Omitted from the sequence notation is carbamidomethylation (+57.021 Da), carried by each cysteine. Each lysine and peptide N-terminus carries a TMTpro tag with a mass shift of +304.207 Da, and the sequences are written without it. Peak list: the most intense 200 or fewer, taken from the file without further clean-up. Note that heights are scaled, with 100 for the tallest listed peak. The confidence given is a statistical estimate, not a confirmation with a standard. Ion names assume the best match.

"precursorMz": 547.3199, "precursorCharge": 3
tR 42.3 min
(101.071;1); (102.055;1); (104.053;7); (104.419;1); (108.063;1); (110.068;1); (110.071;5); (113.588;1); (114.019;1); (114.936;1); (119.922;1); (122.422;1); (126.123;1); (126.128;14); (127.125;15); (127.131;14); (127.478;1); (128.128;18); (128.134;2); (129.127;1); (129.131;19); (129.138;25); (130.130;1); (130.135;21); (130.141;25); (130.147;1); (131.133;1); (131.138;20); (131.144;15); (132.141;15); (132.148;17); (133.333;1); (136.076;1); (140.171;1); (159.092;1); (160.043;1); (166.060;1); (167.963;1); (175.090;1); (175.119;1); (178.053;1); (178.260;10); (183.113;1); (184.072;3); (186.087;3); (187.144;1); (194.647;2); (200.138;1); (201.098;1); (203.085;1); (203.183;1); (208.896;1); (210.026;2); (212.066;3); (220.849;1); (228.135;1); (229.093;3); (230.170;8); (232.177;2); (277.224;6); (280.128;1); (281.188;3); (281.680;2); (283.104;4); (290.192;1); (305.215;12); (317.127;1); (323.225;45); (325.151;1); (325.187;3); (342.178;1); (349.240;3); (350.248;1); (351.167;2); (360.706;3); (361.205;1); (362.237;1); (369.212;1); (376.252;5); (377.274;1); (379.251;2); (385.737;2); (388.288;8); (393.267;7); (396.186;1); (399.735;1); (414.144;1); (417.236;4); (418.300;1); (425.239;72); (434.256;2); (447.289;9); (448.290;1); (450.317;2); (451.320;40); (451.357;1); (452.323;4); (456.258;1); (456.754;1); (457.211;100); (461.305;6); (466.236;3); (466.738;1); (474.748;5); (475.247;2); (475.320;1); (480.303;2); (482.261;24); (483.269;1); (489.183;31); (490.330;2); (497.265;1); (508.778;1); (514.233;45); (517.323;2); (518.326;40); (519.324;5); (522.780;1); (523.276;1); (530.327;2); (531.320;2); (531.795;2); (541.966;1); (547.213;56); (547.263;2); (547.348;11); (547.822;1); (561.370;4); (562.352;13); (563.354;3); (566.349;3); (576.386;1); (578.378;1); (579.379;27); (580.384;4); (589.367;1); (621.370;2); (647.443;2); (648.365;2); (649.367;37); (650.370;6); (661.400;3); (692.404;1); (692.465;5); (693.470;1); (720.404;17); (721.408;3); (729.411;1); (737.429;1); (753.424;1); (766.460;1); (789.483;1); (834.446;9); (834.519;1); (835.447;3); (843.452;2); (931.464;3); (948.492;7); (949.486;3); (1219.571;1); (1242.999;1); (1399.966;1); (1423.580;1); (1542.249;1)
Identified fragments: 451.320 [y1] | 579.379 [y2] | 290.192 [y2++] | 692.465 [y3] | 376.252 [b1] | 447.289 [b2] | 518.326 [b3] | 649.367 [b4] | 720.404 [b5] | 834.446 [b6] | 948.492 [b7] | 561.370 [y2-H2O] | 562.352 [y2-NH3] | 281.680 [y2-NH3++] | 789.483 [y4-NH3] | 931.464 [b7-NH3] | 490.330 [a3] | 621.370 [a4] | 692.404 [a5] | 317.127 [MAN internal] | 342.178 [NNL internal] | 101.071 [imm Q] | 104.053 [imm M] | 305.215 [tag ion] | 126.123 [reporter] | 126.128 [reporter] | 127.125 [reporter] | 127.131 [reporter] | 128.128 [reporter] | 128.134 [reporter] | 129.127 [reporter] | 129.131 [reporter] | 129.138 [reporter] | 130.130 [reporter] | 130.135 [reporter] | 130.141 [reporter] | 130.147 [reporter] | 131.133 [reporter] | 131.138 [reporter] | 131.144 [reporter] | 132.141 [reporter] | 132.148 [reporter] | 448.290 [b2 M+1] | 452.323 [y1 M+1] | 563.354 [y2-NH3 M+1] | 580.384 [y2 M+1] | 650.370 [b4 M+1] | 693.470 [y3 M+1] | 721.408 [b5 M+1] | 835.447 [b6 M+1]
Suggested sequence: AAAMANNLQK (prob. 99%)
Matched intensity: 46%; Bond coverage: 9 of 9; Source protein: RNA-binding protein 39 (Rbm39, Q8VH51); Taxon: Mus musculus; Observed mass: 1638.938 Da

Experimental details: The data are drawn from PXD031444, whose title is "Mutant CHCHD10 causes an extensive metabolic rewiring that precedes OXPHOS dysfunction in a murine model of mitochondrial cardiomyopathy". Derived from Mus musculus. The sample: material: heart. The proteins underwent trypsin digestion. Instrument: Orbitrap Fusion Lumos (fragmentation by HCD).